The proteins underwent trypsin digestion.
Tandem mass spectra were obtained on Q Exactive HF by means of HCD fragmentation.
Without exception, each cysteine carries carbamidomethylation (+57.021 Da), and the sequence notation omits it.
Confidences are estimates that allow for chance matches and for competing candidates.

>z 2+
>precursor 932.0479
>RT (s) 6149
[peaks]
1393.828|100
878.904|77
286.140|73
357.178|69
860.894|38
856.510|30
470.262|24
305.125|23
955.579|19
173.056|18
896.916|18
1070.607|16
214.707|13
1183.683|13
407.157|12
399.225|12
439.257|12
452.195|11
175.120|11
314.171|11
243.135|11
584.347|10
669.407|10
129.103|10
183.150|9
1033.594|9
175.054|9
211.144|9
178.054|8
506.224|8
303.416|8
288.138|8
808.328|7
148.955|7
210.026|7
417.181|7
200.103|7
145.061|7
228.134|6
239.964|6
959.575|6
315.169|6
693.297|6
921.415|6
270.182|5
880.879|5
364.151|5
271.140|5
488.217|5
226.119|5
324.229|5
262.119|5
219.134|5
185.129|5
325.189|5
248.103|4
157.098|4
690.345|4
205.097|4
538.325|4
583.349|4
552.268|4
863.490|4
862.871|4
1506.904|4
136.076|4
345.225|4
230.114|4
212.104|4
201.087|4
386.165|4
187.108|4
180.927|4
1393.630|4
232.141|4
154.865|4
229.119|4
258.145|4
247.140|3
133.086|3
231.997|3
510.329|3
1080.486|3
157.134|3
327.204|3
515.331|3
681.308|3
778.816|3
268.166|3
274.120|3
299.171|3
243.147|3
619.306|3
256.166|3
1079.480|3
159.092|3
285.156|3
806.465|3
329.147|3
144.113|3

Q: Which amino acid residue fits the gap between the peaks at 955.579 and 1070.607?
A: Between the peaks lies a gap of 115.028, matching aspartate (D), for which the residue mass is 115.027.

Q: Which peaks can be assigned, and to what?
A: y13 (1393.828); b2 (286.140); b3 (357.178); y8 (856.510); b4 (470.262); y9 (955.579); b1 (173.056); y10 (1070.607); y11 (1183.683); internal-PILD (439.257); y1 (175.120); internal-LP-CO (183.150); internal-LP (211.144); a1 (145.061); internal-VIG (270.182); internal-LPI (324.229); internal-LA (185.129); internal-PILDV (538.325); y14 (1506.904); y3 (345.225); y2 (232.141); internal-LD (229.119); a2 (258.145); internal-LA-CO (157.134); y5 (515.331)

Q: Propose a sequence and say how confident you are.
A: [Carbamyl]-ELALPILDVPLMAVIGR (good, 90%)

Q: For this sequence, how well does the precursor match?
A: Referenced to the computed m/z of 932.0422, the error is +6.1 ppm.